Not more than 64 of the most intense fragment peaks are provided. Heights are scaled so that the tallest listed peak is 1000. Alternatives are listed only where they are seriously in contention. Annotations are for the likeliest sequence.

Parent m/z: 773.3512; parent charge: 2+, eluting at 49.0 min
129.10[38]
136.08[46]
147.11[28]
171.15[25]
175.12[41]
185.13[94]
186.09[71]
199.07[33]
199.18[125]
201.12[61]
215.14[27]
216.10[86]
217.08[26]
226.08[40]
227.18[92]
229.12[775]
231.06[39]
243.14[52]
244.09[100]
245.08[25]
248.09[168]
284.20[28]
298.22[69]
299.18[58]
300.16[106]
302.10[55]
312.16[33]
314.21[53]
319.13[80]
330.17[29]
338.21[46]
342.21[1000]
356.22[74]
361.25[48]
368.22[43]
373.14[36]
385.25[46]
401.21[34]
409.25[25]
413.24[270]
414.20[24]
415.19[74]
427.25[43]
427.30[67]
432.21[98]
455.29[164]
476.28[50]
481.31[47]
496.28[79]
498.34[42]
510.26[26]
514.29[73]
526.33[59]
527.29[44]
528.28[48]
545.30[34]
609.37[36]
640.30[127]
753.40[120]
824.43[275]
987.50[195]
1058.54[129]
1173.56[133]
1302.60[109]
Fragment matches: 175.12 (y1 +R); 640.30 (y5); 753.40 (y6 +I); 824.43 (y7 +A); 987.50 (y8 +Y); 1058.54 (y9 +A); 1173.56 (y10 +D); 1302.60 (y11 +Q[Deamidated]); 244.09 (b2 +NE); 373.14 (b3 +Q[Deamidated]); 226.08 (b2-H2O); 216.10 (a2); 299.18 (int AIN); 136.08 (imm(Y))
Top candidate: NEQ[Deamidated]DAYAINSYTR
Chance of being right: 98%
Calculated mass: 1544.6743 Da
Precursor error: +8.7 ppm
Explained intensity: 24%
Backbone bonds with an ion: 8 of 12
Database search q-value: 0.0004
Protein: Acetyl-CoA acetyltransferase, mitochondrial (ACAT1, P24752)
Protein's organism: Homo sapiens
Precursor neutral mass: 1544.688 Da
Order not shown by the fragments: N1-E2, N9-T12

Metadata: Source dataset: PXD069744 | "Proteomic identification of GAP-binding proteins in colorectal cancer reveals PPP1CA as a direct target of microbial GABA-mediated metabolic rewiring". The biological material was derived from Homo sapiens. Sample details: strain: RKO; material: cell lysate; health: colorectal cancer; treatment: glyceraldehyde 3-phosphate. Protein digestion was performed with trypsin. Spectra were recorded on Orbitrap Fusion Lumos using HCD fragmentation.